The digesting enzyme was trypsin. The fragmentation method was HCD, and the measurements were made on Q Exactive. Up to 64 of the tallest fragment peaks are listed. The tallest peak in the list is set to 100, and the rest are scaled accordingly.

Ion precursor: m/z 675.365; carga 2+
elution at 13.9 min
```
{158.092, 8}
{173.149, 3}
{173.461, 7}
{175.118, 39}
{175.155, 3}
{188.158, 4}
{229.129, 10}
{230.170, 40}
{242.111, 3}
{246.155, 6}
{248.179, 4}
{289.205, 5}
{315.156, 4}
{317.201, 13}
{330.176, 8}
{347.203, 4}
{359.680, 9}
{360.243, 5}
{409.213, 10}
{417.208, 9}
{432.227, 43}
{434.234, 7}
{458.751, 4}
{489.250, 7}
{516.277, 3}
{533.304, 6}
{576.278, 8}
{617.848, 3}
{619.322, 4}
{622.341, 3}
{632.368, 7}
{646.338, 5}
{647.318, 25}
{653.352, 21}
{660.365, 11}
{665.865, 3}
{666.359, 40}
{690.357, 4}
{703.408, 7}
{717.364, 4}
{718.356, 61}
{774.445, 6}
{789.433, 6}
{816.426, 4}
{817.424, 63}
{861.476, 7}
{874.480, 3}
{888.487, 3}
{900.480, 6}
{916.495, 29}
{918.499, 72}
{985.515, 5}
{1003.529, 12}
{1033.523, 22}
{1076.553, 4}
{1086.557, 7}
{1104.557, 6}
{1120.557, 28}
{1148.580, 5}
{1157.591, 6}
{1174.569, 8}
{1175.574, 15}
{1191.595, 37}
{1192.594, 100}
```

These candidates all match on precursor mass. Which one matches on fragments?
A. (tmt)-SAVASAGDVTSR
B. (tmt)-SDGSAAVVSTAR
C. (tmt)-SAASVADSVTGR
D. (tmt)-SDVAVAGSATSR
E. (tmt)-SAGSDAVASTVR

Choose B, (tmt)-SDGSAAVVSTAR.

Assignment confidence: confident, 99%
Matched peaks:
y1 +R: 175.118
y2 +A: 246.155
y3 +T: 347.203
y4 +S: 434.234
y5 +V: 533.304
y6 +V: 632.368
y7 +A: 703.408
y8 +A: 774.445
y9 +S: 861.476
y10 +G: 918.499
y11 +D: 1033.523
b1 +(tmt)-S: 317.201
b2 +D: 432.227
b3 +G: 489.250
b4 +S: 576.278
b5 +A: 647.318
b6 +A: 718.356
b7 +V: 817.424
b8 +V: 916.495
b9 +S: 1003.529
y1-NH3: 158.092
y2-NH3: 229.129
y3-NH3: 330.176
y4-NH3: 417.208
y5-NH3: 516.277
y10-H2O: 900.480
b9-H2O: 985.515
b10-H2O: 1086.557
b11-H2O: 1157.591
a1: 289.205
a5: 619.322
a6: 690.357
a7: 789.433
precursor-H2O++: 666.359
tag ion: 230.170